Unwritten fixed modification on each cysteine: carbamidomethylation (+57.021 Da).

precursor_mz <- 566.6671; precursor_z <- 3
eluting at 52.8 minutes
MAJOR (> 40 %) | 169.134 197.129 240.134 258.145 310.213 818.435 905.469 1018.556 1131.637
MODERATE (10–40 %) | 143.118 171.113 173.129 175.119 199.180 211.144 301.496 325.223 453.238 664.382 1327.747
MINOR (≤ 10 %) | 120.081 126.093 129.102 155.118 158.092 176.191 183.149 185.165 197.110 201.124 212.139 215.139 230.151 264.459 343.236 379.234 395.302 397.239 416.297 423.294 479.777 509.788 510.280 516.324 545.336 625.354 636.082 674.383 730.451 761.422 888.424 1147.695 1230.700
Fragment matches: y1 (175.119) | y3 (416.297) | y4 (545.336) | y5 (674.383) | y6 (761.422) | y7 (818.435) | y8 (905.469) | y8^2 (453.238) | y9 (1018.556) | y10 (1131.637) | y11 (1230.700) | y12 (1327.747) | y12^2 (664.382) | b2 (171.113) | b3 (258.145) | y1-17 (158.092) | b3-18 (240.134) | a2 (143.118) | a3 (230.151) | internal PV-28 (169.134) | internal SL-28 (173.129) | internal LP-28 (183.149) | internal PV (197.129) | internal SL (201.124) | internal LP (211.144) | internal LPV (310.213) | internal LPVL (423.294)
Best hit: LGSLPVLLSGSEELKR (secure, 99%)
Formula: C75H132N20O24
Matched intensity: 80%
Bond coverage: 13 of 15
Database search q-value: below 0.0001

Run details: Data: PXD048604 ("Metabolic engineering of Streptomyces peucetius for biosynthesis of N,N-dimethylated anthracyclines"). organism=Streptomyces peucetius subsp. caesius. The proteins had been digested by trypsin. Precursors were fragmented using HCD; instrument: Q Exactive HF.